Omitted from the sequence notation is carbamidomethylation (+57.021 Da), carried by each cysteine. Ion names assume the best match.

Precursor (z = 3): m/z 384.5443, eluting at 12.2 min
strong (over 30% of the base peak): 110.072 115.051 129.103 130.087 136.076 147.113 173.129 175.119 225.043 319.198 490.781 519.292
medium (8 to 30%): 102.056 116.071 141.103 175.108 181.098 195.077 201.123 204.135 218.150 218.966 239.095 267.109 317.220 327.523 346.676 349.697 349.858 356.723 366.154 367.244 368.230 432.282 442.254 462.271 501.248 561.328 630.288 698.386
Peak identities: [(147.113, "y1"), (218.150, "y2"), (319.198, "y3"), (432.282, "y4"), (561.328, "y5"), (698.386, "y6"), (349.697, "y6(2+)"), (519.292, "y8(2+)"), (129.103, "y1-H2O"), (130.087, "y1-NH3"), (201.123, "y2-NH3"), (195.077, "b2-NH3"), (102.056, "imm(E)"), (110.072, "imm(H)")]
Best match: NPK(gg)HELTAK
How sure: 99%
Elemental formula: C49H82N16O16; Precursor error: +1.4 ppm; Explained intensity: 47%; Backbone bonds with an ion: 7 of 8; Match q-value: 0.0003; Protein match: Endoplasmic reticulum protein SC65 (P3H4, Q92791); Species: Homo sapiens; Residues the ladder does not order: P2-K3

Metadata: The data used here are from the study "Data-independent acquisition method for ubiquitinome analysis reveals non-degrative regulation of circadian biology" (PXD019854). Taxon: Homo sapiens. Sample conditions: strain: U2OS; material: cells; treatment: MG132 (proteasome inhibitor); dose: 10 µM; time: 4 h; medium: DMEM with 10% fetal bovine serum; extract: diGly (K-ε-GG) antibody enrichment; fraction: pool P2. Peptides were produced with trypsin as the protease. Instrument: Q Exactive; fragmentation: HCD.